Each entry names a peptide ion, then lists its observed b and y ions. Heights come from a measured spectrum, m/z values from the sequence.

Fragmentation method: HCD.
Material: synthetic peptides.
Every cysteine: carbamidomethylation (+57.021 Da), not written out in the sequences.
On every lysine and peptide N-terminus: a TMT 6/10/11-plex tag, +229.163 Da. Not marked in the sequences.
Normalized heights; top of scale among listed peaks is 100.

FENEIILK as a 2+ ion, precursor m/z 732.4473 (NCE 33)
> 376.276 100 [y1+]
> 377.239 43 [b1+]
> 489.360 64 [y2+]
> 506.281 40 [b2+]
> 602.444 39 [y3+]
> 620.324 14 [b3+]
> 715.528 21 [y4+]
> 749.367 43 [b4+]
> 844.570 6 [y5+]
> 862.451 28 [b5+]
> 958.613 11 [y6+]
> 975.535 21 [b6+]
> 1087.656 7 [y7+]
> 1088.619 12 [b7+]

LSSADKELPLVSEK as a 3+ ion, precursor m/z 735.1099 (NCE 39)
> 343.254 29 [b1+]
> 376.276 44 [y1+]
> 430.286 13 [b2+]
> 451.281 2 [y6++]
> 505.318 17 [y2+]
> 517.318 9 [b3+]
> 530.824 13 [b6++]
> 588.355 6 [b4+]
> 592.350 60 [y3+]
> 595.345 100 [b7++]
> 651.887 59 [b8++]
> 691.419 32 [y4+]
> 700.414 15 [b9++]
> 703.382 49 [b5+]
> 750.974 27 [y9++]
> 756.956 23 [b10++]
> 804.503 9 [y5+]
> 806.490 9 [b11++]
> 808.487 4 [y10++]
> 887.522 3 [y12++]
> 901.556 64 [y6+]
> 914.527 5 [b13++]
> 931.038 9 [y13++]
> 1014.640 10 [y7+]
> 1060.640 2 [b6+]
> 1143.682 4 [y8+]
> 1189.683 9 [b7+]
> 1302.767 4 [b8+]

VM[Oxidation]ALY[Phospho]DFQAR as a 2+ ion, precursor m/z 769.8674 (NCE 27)
> 175.119 37 [y1+]
> 246.156 26 [y2+]
> 329.239 40 [b1+]
> 374.215 9 [y3+]
> 476.274 18 [b2+]
> 521.283 100 [y4+]
> 547.311 5 [b3+]
> 636.310 5 [y5+]
> 660.395 7 [b4+]
> 903.425 6 [b5+]
> 992.424 10 [y7+]
> 1018.452 50 [b6+]
> 1063.461 14 [y8+]
> 1165.520 12 [b7+]
> 1210.496 15 [y9+]
> 1293.579 13 [b8+]
> 1364.616 11 [b9+]

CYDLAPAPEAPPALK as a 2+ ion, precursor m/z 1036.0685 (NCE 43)
> 376.276 27 [y1+]
> 390.201 31 [b1+]
> 489.360 12 [y2+]
> 553.264 8 [b2+]
> 560.397 6 [y3+]
> 657.450 17 [y4+]
> 668.291 100 [b3+]
> 754.502 23 [y5+]
> 781.375 20 [b4+]
> 825.540 3 [y6+]
> 852.412 14 [b5+]
> 949.465 1 [b6+]
> 1020.502 2 [b7+]
> 1051.635 1 [y8+]

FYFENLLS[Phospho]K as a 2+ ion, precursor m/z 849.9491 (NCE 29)
> 376.276 100 [y1+]
> 377.239 76 [b1+]
> 540.302 51 [b2+]
> 543.274 19 [y2+]
> 687.370 38 [b3+]
> 769.442 48 [y4+]
> 816.413 61 [b4+]
> 930.456 38 [b5+]
> 1043.540 45 [b6+]
> 1156.624 28 [b7+]

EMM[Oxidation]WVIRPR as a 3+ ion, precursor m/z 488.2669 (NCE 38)
> 175.119 69 [y1+]
> 214.640 5 [y3++]
> 271.182 19 [y4++]
> 272.172 59 [y2+]
> 320.716 14 [y5++]
> 359.213 78 [b1+]
> 413.756 30 [y6++]
> 428.273 12 [y3+]
> 490.253 100 [b2+]
> 541.357 38 [y4+]
> 552.794 5 [y8++]
> 637.289 45 [b3+]
> 640.425 31 [y5+]
> 644.841 3 [b8++]
> 823.368 8 [b4+]
> 826.505 8 [y6+]

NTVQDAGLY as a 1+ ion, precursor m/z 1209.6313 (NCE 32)
> 344.213 18 [b1+]
> 445.261 33 [b2+]
> 544.329 32 [b3+]
> 672.388 30 [b4+]
> 787.415 100 [b5+]
> 858.452 31 [b6+]
> 915.473 52 [b7+]
> 1028.557 36 [b8+]

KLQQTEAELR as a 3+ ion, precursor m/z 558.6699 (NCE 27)
> 175.119 13 [y1+]
> 288.203 77 [y2+]
> 294.218 4 [b1++]
> 350.760 4 [b2++]
> 414.789 9 [b3++]
> 478.818 6 [b4++]
> 488.283 6 [y4+]
> 529.342 4 [b5++]
> 593.863 19 [b6++]
> 629.382 13 [b7++]
> 693.903 100 [b8++]
> 718.373 2 [y6+]
> 750.445 9 [b9++]
> 846.432 2 [y7+]

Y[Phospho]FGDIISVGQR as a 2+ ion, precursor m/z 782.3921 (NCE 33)
> 175.119 48 [y1+]
> 303.178 7 [y2+]
> 360.199 35 [y3+]
> 459.267 14 [y4+]
> 473.200 37 [b1+]
> 546.299 39 [y5+]
> 620.268 8 [b2+]
> 659.383 20 [y6+]
> 677.290 7 [b3+]
> 772.468 81 [y7+]
> 792.317 100 [b4+]
> 887.495 5 [y8+]
> 905.401 29 [b5+]
> 944.516 13 [y9+]
> 1018.485 26 [b6+]
> 1091.584 20 [y10+]
> 1105.517 5 [b7+]
> 1204.585 2 [b8+]
> 1261.607 4 [b9+]
> 1389.665 8 [b10+]

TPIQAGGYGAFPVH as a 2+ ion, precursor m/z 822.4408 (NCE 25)
> 156.077 92 [y1+]
> 255.145 3 [y2+]
> 331.218 29 [b1+]
> 352.198 100 [y3+]
> 499.266 15 [y4+]
> 541.355 6 [b3+]
> 570.303 2 [y5+]
> 627.325 6 [y6+]
> 657.336 4 [y13++]
> 669.413 8 [b4+]
> 740.450 9 [b5+]
> 790.388 7 [y7+]
> 797.472 5 [b6+]
> 847.410 2 [y8+]
> 854.493 9 [b7+]
> 904.431 5 [y9+]
> 975.468 4 [y10+]
> 1017.557 9 [b8+]
> 1074.578 8 [b9+]
> 1103.527 2 [y11+]
> 1145.615 40 [b10+]
> 1292.684 90 [b11+]
> 1313.664 21 [y13+]
> 1389.736 1 [b12+]
> 1488.805 38 [b13+]

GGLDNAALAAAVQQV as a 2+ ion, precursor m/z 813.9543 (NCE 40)
> 118.086 4 [y1+]
> 246.145 5 [y2+]
> 287.192 3 [b1+]
> 344.213 2 [b2+]
> 374.203 2 [y3+]
> 457.297 6 [b3+]
> 572.324 26 [b4+]
> 686.367 36 [b5+]
> 757.404 37 [b6+]
> 828.441 100 [b7+]
> 941.525 25 [b8+]
> 1012.562 17 [b9+]
> 1083.600 13 [b10+]
> 1154.637 6 [b11+]

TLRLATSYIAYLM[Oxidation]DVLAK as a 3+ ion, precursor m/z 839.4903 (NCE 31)
> 376.276 60 [y1+]
> 447.313 75 [y2+]
> 560.397 88 [y3+]
> 568.337 11 [b8++]
> 624.879 38 [b9++]
> 659.465 30 [y4+]
> 660.398 100 [b10++]
> 741.930 92 [b11++]
> 774.492 55 [y5+]
> 798.472 63 [b12++]
> 871.989 25 [b13++]
> 921.528 36 [y6+]
> 929.503 77 [b14++]
> 979.037 41 [b15++]
> 1034.612 15 [y7+]
> 1035.579 32 [b16++]
> 1071.098 11 [b17++]
> 1135.667 8 [b8+]
> 1248.751 11 [b9+]
> 1268.712 7 [y9+]
> 1319.788 23 [b10+]
> 1482.852 18 [b11+]
> 1595.936 5 [b12+]

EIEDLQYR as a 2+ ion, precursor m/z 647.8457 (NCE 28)
> 175.119 35 [y1+]
> 338.182 7 [y2+]
> 359.213 29 [b1+]
> 466.241 4 [y3+]
> 472.297 13 [b2+]
> 579.325 73 [y4+]
> 601.339 15 [b3+]
> 694.352 11 [y5+]
> 716.366 100 [b4+]
> 823.394 8 [y6+]
> 829.450 23 [b5+]
> 936.479 17 [y7+]
> 957.509 20 [b6+]